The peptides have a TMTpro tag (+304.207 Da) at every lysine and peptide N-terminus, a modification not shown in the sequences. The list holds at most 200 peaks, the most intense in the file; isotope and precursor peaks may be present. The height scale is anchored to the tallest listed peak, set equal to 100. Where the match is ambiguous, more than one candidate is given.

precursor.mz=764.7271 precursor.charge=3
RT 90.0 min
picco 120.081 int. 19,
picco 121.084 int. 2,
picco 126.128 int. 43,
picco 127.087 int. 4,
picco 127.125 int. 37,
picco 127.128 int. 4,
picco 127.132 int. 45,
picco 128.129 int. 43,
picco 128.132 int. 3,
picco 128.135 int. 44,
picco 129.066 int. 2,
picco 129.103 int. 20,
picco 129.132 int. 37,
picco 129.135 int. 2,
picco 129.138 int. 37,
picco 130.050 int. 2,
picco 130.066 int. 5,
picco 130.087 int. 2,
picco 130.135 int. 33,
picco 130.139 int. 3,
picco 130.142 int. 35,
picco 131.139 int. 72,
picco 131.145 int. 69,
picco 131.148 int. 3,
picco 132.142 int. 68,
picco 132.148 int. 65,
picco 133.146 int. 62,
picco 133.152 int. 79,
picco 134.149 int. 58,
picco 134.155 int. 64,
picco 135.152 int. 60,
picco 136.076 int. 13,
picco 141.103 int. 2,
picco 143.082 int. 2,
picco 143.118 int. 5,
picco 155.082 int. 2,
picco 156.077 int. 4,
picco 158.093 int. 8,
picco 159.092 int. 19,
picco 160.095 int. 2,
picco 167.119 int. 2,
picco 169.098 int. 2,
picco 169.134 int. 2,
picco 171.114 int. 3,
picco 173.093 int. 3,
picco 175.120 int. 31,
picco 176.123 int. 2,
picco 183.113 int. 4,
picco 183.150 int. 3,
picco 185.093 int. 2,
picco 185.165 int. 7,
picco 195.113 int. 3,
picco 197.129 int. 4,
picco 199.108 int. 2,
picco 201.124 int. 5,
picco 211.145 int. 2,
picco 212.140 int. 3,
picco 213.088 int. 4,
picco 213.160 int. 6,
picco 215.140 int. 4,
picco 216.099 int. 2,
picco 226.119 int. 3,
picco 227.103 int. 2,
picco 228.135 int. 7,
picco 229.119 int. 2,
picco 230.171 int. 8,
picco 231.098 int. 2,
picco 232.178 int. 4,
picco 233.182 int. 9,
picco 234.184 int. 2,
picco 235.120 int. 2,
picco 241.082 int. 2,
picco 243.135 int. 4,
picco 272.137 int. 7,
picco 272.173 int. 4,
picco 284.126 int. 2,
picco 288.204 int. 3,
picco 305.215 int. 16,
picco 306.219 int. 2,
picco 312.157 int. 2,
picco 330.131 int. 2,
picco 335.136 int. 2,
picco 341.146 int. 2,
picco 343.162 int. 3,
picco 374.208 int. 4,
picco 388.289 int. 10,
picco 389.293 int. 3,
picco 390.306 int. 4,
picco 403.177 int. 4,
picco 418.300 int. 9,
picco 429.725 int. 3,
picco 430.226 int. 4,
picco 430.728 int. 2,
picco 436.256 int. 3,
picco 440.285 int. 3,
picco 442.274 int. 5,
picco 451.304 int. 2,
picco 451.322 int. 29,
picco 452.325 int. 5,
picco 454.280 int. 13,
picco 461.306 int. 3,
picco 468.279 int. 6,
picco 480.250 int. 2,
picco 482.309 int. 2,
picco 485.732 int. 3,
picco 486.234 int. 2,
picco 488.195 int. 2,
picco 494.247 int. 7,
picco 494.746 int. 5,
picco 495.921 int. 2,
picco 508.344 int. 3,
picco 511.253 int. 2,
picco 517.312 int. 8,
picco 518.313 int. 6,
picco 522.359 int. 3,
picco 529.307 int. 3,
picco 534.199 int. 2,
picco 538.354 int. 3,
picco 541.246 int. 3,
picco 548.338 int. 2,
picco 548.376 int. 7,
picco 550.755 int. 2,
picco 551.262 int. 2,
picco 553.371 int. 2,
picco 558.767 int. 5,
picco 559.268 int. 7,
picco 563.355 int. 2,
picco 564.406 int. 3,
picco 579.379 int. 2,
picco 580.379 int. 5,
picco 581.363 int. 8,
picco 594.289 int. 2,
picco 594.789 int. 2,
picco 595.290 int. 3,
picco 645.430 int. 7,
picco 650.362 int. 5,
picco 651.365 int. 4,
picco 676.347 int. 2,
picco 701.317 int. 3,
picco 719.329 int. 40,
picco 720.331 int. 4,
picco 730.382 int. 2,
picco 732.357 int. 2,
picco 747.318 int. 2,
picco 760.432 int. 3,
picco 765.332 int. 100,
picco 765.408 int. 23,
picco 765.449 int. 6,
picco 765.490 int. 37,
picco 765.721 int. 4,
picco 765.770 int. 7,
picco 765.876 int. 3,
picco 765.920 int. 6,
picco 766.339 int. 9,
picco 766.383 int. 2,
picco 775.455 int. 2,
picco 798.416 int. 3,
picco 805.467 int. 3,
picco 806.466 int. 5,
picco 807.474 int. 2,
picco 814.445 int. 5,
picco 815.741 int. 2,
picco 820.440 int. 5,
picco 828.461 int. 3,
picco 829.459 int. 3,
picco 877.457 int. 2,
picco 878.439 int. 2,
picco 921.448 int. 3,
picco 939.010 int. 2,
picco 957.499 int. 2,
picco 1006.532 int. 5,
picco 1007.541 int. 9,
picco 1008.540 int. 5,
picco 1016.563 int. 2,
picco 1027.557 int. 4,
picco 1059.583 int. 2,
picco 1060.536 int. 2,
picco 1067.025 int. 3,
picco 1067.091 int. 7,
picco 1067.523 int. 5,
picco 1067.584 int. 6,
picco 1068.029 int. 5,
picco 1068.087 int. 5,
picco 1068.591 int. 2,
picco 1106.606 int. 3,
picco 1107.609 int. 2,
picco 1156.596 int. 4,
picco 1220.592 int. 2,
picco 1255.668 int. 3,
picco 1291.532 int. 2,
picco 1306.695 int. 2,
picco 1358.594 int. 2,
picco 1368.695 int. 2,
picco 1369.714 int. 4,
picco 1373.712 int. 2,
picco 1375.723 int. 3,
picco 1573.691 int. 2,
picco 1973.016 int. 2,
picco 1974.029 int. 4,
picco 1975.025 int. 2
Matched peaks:
  175.120 y1
  650.362 y5
  1006.532 y9
  442.274 b1
  529.307 b2
  730.382 b4
  429.725 b5++
  494.247 b6++
  558.767 b7++
  594.289 b8++
  158.093 y1-NH3
  272.137 y2-NH3
  485.732 b6-NH3++
  120.081 imm F
  305.215 intact tag
  126.128 reporter
  127.125 reporter
  127.128 reporter
  127.132 reporter
  128.129 reporter
  128.132 reporter
  128.135 reporter
  129.132 reporter
  129.135 reporter
  129.138 reporter
  130.135 reporter
  130.139 reporter
  130.142 reporter
  131.139 reporter
  131.145 reporter
  131.148 reporter
  132.142 reporter
  132.148 reporter
  133.146 reporter
  133.152 reporter
  134.149 reporter
  134.155 reporter
  135.152 reporter
  121.084 imm F M+1
  176.123 y1 M+1
  306.219 intact tag M+1
  486.234 b6-NH3++ M+1
  494.746 b6++ M+1
  559.268 b7++ M+1
  594.789 b8++ M+1
  595.290 b8++ M+2
Best hit: HSSNQEEAVGALDFTLNR
Match confidence: near certain, 99%
Chemical formula: C91[13C]7H155N27[15N]2O34
Bond coverage: 10 of 17
Protein's organism: Mus musculus
Neutral mass: 2291.159 Da

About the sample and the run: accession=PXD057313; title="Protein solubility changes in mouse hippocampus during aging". Sample origin: Mus musculus. Experimental condition: run type: fraction series; material: hippocampus; fraction: 34. The protease used was trypsin. Acquisition details: instrument Orbitrap Exploris 480, fragmentation HCD.